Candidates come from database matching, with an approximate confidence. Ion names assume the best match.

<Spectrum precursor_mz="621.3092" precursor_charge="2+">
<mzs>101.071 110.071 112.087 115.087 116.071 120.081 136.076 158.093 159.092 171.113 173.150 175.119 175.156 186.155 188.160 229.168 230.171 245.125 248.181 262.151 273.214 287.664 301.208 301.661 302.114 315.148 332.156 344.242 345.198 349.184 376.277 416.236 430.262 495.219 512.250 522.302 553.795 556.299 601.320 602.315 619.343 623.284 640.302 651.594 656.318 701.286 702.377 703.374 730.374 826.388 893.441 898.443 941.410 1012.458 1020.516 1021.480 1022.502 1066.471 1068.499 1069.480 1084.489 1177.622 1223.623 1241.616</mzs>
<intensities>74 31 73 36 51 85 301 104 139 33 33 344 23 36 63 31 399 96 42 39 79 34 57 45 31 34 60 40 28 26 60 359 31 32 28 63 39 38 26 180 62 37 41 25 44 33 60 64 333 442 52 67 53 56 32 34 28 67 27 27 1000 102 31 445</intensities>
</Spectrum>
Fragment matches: 175.12 (y1); 262.15 (y2); 349.18 (y3); 512.25 (y4); 640.30 (y5); 826.39 (y6); 941.41 (y7); 301.21 (b1); 416.24 (b2); 602.32 (b3); 730.37 (b4); 893.44 (b5); 158.09 (y1-NH3); 245.13 (y2-NH3); 332.16 (y3-NH3); 495.22 (y4-NH3); 623.28 (y5-NH3); 273.21 (a1); 702.38 (a4); 1241.62 (p); 302.11 (internal-DW); 315.15 (internal-WQ); 101.07 (imm. Q); 112.09 (imm. R-NH3); 136.08 (imm. Y); 159.09 (imm. W); 230.17 (cleaved tag)
Putative IDs:
1) [TMT6plex]-ADWQYSSR [99%]
Modifications: a TMT 6/10/11-plex tag on the N-terminus
Elemental formula: C52[13C]4H81N14[15N]O17
Calculated mass: 1240.6039 Da
Error: -0.1 ppm
Intensity explained: 60%
From protein: Alpha/beta hydrolase domain-containing protein 17B (Abhd17b, Q7M759)
Residues: 54-61
Organism: Mus musculus
Precursor neutral mass: 1240.604 Da
Residues the ladder does not order: none

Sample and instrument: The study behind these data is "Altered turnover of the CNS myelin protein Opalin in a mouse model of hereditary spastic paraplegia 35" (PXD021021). Biological source: Mus musculus. Recorded for this sample: material: brain myelin; mixed conditions: wild type and FA2H knockout at 6, 13 and 17 months. Cleaved with trypsin. Instrument of acquisition: LTQ Orbitrap Velos. Processing: isotope clusters collapsed and converted to charge 1; other peaks left as measured.